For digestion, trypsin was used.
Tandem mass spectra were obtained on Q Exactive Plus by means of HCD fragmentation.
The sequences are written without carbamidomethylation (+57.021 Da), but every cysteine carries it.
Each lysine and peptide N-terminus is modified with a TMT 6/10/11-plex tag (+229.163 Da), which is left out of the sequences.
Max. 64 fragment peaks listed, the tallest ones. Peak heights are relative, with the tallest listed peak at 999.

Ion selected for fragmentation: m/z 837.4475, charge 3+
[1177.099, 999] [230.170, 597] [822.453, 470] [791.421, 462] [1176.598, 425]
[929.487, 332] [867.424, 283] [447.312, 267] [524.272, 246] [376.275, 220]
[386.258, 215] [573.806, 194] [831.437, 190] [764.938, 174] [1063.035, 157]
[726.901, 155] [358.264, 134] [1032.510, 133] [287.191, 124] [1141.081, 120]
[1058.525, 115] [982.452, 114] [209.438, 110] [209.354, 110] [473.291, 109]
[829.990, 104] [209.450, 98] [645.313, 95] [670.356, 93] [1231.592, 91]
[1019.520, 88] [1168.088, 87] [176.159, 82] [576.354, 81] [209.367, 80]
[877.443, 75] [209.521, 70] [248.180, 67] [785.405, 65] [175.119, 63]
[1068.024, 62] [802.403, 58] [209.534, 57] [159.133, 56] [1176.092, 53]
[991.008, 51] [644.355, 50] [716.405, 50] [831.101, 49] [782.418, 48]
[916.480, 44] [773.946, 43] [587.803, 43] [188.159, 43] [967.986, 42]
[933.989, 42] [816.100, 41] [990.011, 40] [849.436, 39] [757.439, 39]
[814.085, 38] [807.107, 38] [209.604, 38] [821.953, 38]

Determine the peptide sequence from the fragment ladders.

The precursor at m/z 837.4475 with charge 3+ has a neutral mass of 2509.321 Da.

Reading the y ions from the C-terminus, with water plus a proton (19.018) as the start:
y1 376.275: +357.257 = K(+229.16)
y2 447.312: +71.037 = A
y3 576.354: +129.042 = E
y5 867.424: +291.070 = possibly C(+57.02) + M
y6 982.452: +115.028 = D
From the final y ion to the full peptide (MH+): 1527.88 = an unread stretch

b ions, from the N-terminus, starting at a proton (1.007):
b1 287.191: +286.184 = G with the terminal +229.16
b2 386.258: +99.067 = V
b3 473.291: +87.033 = S
b? 644.355: +171.064 = possibly G + N
b? 757.439: +113.084 = L/I
b? 929.487: +172.048 = possibly D + G
b? 1058.525: +129.038 = E

Across the two ladders, b 1058.525 to the complement of y 982.452: 470.36 = possibly K(+229.16) + L/I

Together the steps give GVS[171.064 Da]L[172.048 Da]E[470.36 Da]D[291.070 Da]EAK, with each open stretch written as its mass. Mass does not tell L from I, so L stands for either.

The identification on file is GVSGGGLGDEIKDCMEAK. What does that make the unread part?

171.064 Da is GGG, whose residues add up to 171.064.
172.048 Da is GD, whose residues add up to 172.048.
470.36 Da is IK(+229.16), whose residues add up to 470.342.
291.070 Da is C(+57.02)M, whose residues add up to 291.071.
Calculated mass 2509.312 Da; observed 2509.321 Da.

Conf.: 99%
Annotation:
* 230.170 = tag ion
* 287.191 = b1
* 358.264 = a2
* 376.275 = y1
* 386.258 = b2
* 447.312 = y2
* 473.291 = b3
* 576.354 = y3
* 644.355 = b6
* 670.356 = y7 2+
* 726.901 = y8 2+
* 757.439 = b7
* 764.938 = b12 2+
* 782.418 = y9-H2O 2+
* 791.421 = y9 2+
* 822.453 = b13 2+
* 831.437 = precursor-H2O 3+
* 867.424 = y5
* 877.443 = y11 2+
* 929.487 = b9
* 933.989 = y12 2+
* 967.986 = b15 2+
* 982.452 = y6
* 991.008 = y14 2+
* 1019.520 = y15 2+
* 1032.510 = b16 2+
* 1058.525 = b10
* 1063.035 = y16 2+
* 1068.024 = b17 2+